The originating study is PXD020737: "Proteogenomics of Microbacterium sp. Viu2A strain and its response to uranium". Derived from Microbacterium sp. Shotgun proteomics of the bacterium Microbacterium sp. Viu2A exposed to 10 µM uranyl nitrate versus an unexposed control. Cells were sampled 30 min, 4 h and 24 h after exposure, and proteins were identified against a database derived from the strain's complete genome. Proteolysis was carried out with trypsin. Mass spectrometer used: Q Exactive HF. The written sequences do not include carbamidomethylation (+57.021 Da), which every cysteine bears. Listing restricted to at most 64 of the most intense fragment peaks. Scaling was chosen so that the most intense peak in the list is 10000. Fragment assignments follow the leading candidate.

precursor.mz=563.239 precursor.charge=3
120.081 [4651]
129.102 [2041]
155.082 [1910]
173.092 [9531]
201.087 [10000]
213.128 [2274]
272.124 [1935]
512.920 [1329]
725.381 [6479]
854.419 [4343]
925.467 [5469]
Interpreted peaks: {"201.087": "b2+", "173.092": "a2+"}
Possible peptides: {"EASAAM[Oxidation]DYESAAHYR": "60%"}
Measured neutral mass: 1686.695 Da